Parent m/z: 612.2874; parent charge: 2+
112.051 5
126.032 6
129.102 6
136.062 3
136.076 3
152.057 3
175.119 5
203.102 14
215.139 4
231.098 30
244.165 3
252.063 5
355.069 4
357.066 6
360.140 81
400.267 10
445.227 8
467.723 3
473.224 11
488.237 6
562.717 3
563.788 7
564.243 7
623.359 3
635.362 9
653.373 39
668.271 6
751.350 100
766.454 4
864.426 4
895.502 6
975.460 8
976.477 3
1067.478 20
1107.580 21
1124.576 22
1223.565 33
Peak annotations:
ion	m/z
y1	175.119
y3	400.267
y6	751.350
y7	864.426
b2	231.098
b3	360.140
b4	473.224
y6-H3PO4	653.373
y7-H3PO4	766.454
y8-H3PO4	895.502
y8-H2O	975.460
y8-H2O²⁺	488.237
a2	203.102
a4	445.227
precursor	1223.565
y8-H2O iso1	976.477
Plausible peptides:
1. TEEIPSS[Phospho]PKR - 0.80
2. TEEIPS[Phospho]SPKR - 0.15
Neutral mass: 1222.560 Da

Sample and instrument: Taxonomy: Exaiptasia diaphana. Recorded for this sample: material: whole anemones; extract: TiO2 phosphopeptide enrichment after high pH fractionation. Peptides were generated by digestion with trypsin. Charge deconvolution was applied to those fragments whose charge was readable.